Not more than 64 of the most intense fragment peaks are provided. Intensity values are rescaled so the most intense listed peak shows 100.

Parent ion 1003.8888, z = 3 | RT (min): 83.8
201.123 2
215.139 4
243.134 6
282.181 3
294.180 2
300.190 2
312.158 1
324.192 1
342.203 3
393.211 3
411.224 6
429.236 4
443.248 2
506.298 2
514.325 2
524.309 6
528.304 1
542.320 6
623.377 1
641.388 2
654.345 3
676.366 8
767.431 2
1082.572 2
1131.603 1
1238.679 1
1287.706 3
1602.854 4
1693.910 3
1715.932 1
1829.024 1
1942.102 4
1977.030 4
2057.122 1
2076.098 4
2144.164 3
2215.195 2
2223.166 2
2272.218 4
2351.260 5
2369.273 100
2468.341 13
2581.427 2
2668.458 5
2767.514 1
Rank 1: ELVSLVPGASDLLISLDRPTGSLPGEVFK
ID confidence: 0.99
Runners-up: n/a
Theoretical neutral mass: 3008.6434 Da
Mass error: +0.4 ppm
Matched intensity: 87%
Cleavages seen: 17 of 28
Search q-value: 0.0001
Neutral mass: 3008.645 Da
Annotation: 201.123 is SL internal | 215.139 is a2 | 243.134 is b2 | 282.181 is LVS-H2O internal | 294.180 is y2 | 300.190 is LVS internal | 324.192 is b3-H2O | 342.203 is b3 | 411.224 is b4-H2O | 429.236 is b4 | 514.325 is a5 | 524.309 is b5-H2O | 542.320 is b5 | 623.377 is b6-H2O | 641.388 is b6 | 676.366 is y6 | 1131.603 is y11 | 1287.706 is y12 | 1602.854 is y15 | 1715.932 is y16 | 1829.024 is y17 | 1942.102 is y18 | 2057.122 is y19 | 2144.164 is y20 | 2215.195 is y21 | 2272.218 is y22 | 2351.260 is y23-H2O | 2369.273 is y23 | 2468.341 is y24 | 2581.427 is y25 | 2668.458 is y26 | 2767.514 is y27

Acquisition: enzyme=trypsin.